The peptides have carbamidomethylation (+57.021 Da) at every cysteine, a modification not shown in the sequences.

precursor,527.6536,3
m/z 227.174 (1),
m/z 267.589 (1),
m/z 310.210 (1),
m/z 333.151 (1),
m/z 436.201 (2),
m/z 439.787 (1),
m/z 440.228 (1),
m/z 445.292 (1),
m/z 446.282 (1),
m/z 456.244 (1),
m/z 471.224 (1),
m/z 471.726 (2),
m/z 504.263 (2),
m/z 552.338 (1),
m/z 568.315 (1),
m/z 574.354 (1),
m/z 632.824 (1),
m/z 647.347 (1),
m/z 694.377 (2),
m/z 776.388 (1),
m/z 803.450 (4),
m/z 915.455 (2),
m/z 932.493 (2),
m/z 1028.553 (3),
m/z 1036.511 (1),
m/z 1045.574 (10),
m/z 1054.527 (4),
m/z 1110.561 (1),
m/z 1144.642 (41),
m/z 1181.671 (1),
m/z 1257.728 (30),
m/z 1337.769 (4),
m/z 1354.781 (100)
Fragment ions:
803.450,y6
932.493,y7 +E
1045.574,y8 +L
1144.642,y9 +V
1257.728,y10 +L
1354.781,y11 +P
227.174,b2 +II
1028.553,y8-NH3
310.210,int(PLV)
552.338,int(PLVLE)
Sequences that fit:
1) IIPLVLEFLRPDR 99%
Mods: none | Formula: C75H125N19O18 | Monoisotopic mass: 1579.9450 Da | Precursor mass error: -3.8 ppm | Share of listed intensity explained: 85% | Bond coverage: 6 of 12 | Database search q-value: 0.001 | Protein's organism: Mus musculus

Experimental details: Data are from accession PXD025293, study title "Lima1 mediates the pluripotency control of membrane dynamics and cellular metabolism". The sample derives from Mus musculus. Experimental condition: treatment: proximity-dependent biotinylation of Lima1 interactors; extract: anti-biotin antibody enrichment of biotinylated peptides. The protease here was trypsin. Instrument: timsTOF Pro. These are deconvoluted peaks, so an ion of higher charge, the precursor included, can appear at its 1+ m/z.